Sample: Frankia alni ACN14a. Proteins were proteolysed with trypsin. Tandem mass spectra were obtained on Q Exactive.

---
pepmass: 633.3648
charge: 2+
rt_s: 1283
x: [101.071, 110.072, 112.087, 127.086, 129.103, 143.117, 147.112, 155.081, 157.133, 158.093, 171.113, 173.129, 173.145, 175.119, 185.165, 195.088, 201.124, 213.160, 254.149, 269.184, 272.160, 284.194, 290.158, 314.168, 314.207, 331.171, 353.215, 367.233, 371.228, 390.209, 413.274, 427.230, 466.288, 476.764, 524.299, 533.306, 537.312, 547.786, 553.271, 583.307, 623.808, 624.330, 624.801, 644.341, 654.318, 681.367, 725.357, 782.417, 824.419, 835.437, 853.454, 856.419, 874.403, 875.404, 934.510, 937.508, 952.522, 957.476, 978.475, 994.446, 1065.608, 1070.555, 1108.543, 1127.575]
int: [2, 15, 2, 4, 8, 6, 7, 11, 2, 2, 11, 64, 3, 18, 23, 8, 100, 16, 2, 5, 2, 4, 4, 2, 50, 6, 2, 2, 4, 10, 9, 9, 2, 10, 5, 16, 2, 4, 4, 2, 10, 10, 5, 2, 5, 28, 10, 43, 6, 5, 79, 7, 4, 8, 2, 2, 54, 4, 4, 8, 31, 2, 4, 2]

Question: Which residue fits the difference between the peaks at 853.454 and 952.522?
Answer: The observed gap, 99.068, agrees with the residue mass of valine (V), 99.068.

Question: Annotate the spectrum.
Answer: 147.11 -> y1 +K, 537.31 -> y4 +AYR, 681.37 -> y6 +GS, 782.42 -> y7 +T, 853.45 -> y8 +A, 427.23 -> y8++, 952.52 -> y9 +V, 476.76 -> y9++, 1065.61 -> y10 +I, 533.31 -> y10++, 201.12 -> b2 +TV, 314.21 -> b3 +I, 413.27 -> b4 +V, 129.10 -> y1-H2O, 835.44 -> y8-H2O, 934.51 -> y9-H2O, 524.30 -> y10-H2O++, 173.13 -> a2, 143.12 -> int(VA-CO), 171.11 -> int(VA), 185.17 -> int(VI-CO), 213.16 -> int(VI), 254.15 -> int(VAT-H2O), 272.16 -> int(VAT), 112.09 -> imm(R-NH3)

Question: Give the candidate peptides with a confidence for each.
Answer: TVIVATGSAYRK 99%

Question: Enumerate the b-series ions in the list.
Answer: b2, b3 and b4.